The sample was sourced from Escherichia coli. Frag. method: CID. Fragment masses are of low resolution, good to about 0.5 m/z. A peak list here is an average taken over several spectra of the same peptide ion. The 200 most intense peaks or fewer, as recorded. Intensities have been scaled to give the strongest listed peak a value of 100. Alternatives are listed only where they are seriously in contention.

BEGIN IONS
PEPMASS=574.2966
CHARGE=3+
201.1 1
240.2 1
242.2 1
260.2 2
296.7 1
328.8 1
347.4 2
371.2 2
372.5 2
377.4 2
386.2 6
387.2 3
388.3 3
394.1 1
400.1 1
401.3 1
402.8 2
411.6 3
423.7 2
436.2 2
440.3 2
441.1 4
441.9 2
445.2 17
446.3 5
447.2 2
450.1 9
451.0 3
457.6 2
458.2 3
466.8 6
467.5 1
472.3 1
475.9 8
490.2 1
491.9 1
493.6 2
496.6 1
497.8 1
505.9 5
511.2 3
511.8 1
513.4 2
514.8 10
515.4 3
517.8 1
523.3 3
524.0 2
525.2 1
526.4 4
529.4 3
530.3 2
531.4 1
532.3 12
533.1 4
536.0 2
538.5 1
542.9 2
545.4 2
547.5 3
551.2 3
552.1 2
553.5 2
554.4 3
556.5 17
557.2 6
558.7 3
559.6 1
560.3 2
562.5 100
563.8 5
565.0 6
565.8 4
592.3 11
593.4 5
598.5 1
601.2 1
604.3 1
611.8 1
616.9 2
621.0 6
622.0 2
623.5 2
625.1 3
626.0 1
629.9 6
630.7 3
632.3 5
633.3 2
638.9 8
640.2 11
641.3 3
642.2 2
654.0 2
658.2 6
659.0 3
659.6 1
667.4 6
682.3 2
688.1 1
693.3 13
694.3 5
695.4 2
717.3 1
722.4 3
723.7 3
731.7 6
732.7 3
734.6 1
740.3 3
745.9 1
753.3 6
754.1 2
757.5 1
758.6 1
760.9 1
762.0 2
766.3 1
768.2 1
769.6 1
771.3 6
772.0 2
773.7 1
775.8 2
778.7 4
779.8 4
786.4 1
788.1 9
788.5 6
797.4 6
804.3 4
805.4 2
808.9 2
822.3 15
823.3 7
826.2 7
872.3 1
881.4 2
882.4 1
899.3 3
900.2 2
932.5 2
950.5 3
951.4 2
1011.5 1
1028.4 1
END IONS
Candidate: EKAEAELQETFGQLK, probability 0.99
Molecular formula: C75H121N19O27
Explained intensity: 33%
Bond coverage: 9 of 14
Order not shown by the fragments: E1-E4, A5-E6, G12-Q13
Ions assigned:
* 260.2 = y2
* 445.2 = y4
* 592.3 = y5
* 693.3 = y6
* 822.3 = y7
* 411.6 = y7²⁺
* 950.5 = y8
* 532.3 = y9²⁺
* 632.3 = y11²⁺
* 458.2 = b4
* 658.2 = b6
* 771.3 = b7
* 899.3 = b8
* 450.1 = b8²⁺
* 514.8 = b9²⁺
* 638.9 = b11²⁺
* 788.1 = b14²⁺
* 511.2 = b5-H2O
* 640.2 = b6-H2O
* 556.5 = b10-H2O²⁺ or b10-NH3²⁺
* 446.3 = y4 M+1
* 593.4 = y5 M+1
* 641.3 = b6-H2O M+1
* 694.3 = y6 M+1
* 823.3 = y7 M+1
* 900.2 = b8 M+1